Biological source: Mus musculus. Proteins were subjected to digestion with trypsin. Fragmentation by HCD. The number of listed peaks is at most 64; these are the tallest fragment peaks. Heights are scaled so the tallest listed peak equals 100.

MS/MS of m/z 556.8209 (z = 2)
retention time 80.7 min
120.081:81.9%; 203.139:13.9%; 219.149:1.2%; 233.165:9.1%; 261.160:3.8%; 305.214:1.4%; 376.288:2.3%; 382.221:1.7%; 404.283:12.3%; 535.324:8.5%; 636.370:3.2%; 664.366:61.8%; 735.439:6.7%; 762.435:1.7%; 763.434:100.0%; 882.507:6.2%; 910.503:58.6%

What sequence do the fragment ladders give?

Precursor record: m/z 556.8209 | charge 2+ | neutral mass 1111.627 Da.

b series from the N-terminal end, starting value H+ (1.007):
b1 404.283: +403.276 = V with the terminal +304.21
b2 535.324: +131.041 = M
b3 664.366: +129.042 = E
b4 763.434: +99.068 = V
b5 910.503: +147.069 = F
How far from the last b ion to MH+ minus water? 184.12 = a mass that would fit A + L/I

Result: [TMTpro]-VMEVF<gap 184.12>, incomplete where a mass is shown.

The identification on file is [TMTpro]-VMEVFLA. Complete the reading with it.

The gap of 184.12 is LA, calculated 184.121.
Calculated mass 1111.627 Da; observed 1111.627 Da.

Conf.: 0.98
Matched peaks: 120.081 [imm. F], 203.139 [y_2], 233.165 [internal FL-CO], 261.160 [internal FL], 305.214 [cleaved tag], 376.288 [a_1], 404.283 [b_1], 535.324 [b_2], 636.370 [a_3], 664.366 [b_3], 735.439 [a_4], 763.434 [b_4], 882.507 [a_5], 910.503 [b_5]